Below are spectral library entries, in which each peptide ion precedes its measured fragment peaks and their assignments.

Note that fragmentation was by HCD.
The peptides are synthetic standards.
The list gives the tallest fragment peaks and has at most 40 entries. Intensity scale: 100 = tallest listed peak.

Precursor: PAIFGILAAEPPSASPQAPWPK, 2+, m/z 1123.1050
141.102 | 6 (a2+)
169.097 | 28 (b2+)
244.165 | 22 (y2+)
282.181 | 31 (b3+)
297.156 | 6 (int. PQA)
318.181 | 13 (int. IFG)
373.187 | 13
389.219 | 8 (int. AIFG)
401.255 | 8 (a4+)
429.249 | 9 (b4+)
431.265 | 8 (int. IFGI)
440.213 | 10 (int. PPSAS)
458.276 | 21 (a5+)
474.307 | 6
486.271 | 41 (b5+)
502.302 | 9
527.298 | 25 (y4+)
571.361 | 25 (a6+)
573.340 | 6
598.334 | 11 (y5+)
599.354 | 40 (b6+)
665.326 | 7
670.392 | 12
684.450 | 8
708.368 | 8
712.441 | 15 (b7+)
736.362 | 26
741.428 | 6
783.476 | 12 (b8+)
823.446 | 36 (y7+)
854.514 | 8 (b9+)
910.478 | 11 (y8+)
983.556 | 6 (b10+)
1019.495 | 9
1165.601 | 9 (y11+)
1262.653 | 100 (y12+)
1391.692 | 10 (y13+)
1462.735 | 11 (y14+)
1533.770 | 13 (y15+)
1646.855 | 8 (y16+)
Reliability: 99%

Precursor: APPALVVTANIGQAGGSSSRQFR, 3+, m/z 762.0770
141.102 | 26 (a2+)
169.097 | 19 (b2+)
175.119 | 3 (y1+)
185.165 | 3 (int. LV-CO)
213.160 | 2 (int. LV)
266.150 | 8 (b3+)
282.181 | 9 (int. PAL)
309.193 | 2 (a4+)
337.187 | 7 (b4+)
351.240 | 2
353.257 | 3
379.234 | 6 (int. PPAL)
381.250 | 5 (int. PALV)
422.275 | 3 (a5+)
450.268 | 8 (b5+)
478.302 | 4 (int. PPALV)
480.321 | 2 (int. PALVV)
521.344 | 2 (a6+)
549.339 | 5 (b6+)
619.303 | 3 (y12++)
648.412 | 2 (b7+)
675.843 | 2 (y13++)
706.045 | 3 (y21+++)
732.867 | 5 (y14++)
738.399 | 30 (y22+++)
768.388 | 9 (y15++)
818.912 | 25 (y16++)
859.934 | 2 (y17-NH3++)
868.446 | 42 (y17++)
909.463 | 2
917.980 | 38
964.458 | 3 (y9-NH3+)
965.473 | 2
974.523 | 20 (y19++)
1010.041 | 16 (y20++)
1035.492 | 2 (y10-NH3+)
1036.529 | 3
1049.560 | 4 (y21-H2O++)
1058.567 | 100 (y21++)
1220.577 | 4 (y12-NH3+)
Reliability: 99%

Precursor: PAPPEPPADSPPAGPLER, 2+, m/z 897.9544
126.055 | 1
141.102 | 2 (a2+)
169.097 | 5 (b2+)
175.119 | 2 (y1+)
195.113 | 2 (int. PP)
227.102 | 3 (int. PE)
266.150 | 1 (b3+)
296.160 | 2
306.146 | 1 (int. PPE-H2O)
324.155 | 16 (int. PPE)
381.177 | 3 (int. PPAD)
421.210 | 1 (int. PPEP)
468.208 | 1 (int. PPADS)
492.245 | 2 (b5+)
571.318 | 1 (y5+)
603.808 | 3 (y12++)
643.331 | 1 (y13-H2O++)
652.335 | 46 (y13++)
704.324 | 6
739.410 | 2 (y7+)
765.383 | 2 (y15++)
804.903 | 2 (y16-H2O++)
813.909 | 100 (y16++)
814.397 | 5
836.462 | 8 (y8+)
923.494 | 17 (y9+)
1038.518 | 2 (y10+)
1109.557 | 2 (y11+)
1206.609 | 7 (y12+)
1285.648 | 1 (y13-H2O+)
1303.663 | 26 (y13+)
1432.704 | 2 (y14+)
1529.759 | 8 (y15+)
Reliability: 99%